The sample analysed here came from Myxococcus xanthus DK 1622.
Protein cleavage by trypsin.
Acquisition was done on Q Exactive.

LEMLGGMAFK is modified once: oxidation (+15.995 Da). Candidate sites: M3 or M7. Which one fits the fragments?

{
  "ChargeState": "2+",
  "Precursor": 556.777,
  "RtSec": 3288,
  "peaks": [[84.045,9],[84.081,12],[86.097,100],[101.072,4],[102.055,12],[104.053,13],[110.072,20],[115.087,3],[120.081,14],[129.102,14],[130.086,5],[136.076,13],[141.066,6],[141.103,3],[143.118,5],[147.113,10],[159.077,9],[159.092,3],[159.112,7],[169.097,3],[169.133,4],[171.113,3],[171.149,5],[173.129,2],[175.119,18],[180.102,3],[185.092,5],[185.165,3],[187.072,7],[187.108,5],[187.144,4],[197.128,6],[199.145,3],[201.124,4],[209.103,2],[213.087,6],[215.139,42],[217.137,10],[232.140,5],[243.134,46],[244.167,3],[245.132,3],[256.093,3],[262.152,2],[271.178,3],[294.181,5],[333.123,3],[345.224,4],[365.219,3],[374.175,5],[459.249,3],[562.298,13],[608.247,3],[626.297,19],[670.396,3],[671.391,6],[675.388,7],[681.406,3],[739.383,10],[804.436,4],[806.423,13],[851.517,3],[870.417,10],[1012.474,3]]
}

Result: site M7, LEMLGGM[Oxidation]AFK. Putting the modification on M7 matches b3 at 374.175, y6 at 626.297 and y7 at 739.383; putting it on M3 does not.

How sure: 99%
What each peak is:
- 147.113: y1
- 294.181: y2
- 365.219: y3
- 626.297: y6
- 739.383: y7
- 870.417: y8
- 243.134: b2
- 374.175: b3
- 129.102: y1-H2O
- 130.086: y1-NH3
- 562.298: y6-CH4SO
- 806.423: y8-CH4SO
- 215.139: a2
- 143.118: internal LG-CO
- 171.113: internal LG
- 217.137: internal ML-CO
- 245.132: internal ML
- 333.123: internal GGM[Oxidation]A
- 84.045: Imm-E-H2O
- 84.081: Imm-K-NH3
- 86.097: Imm-L/I
- 102.055: Imm-E
- 104.053: Imm-M
- 120.081: Imm-F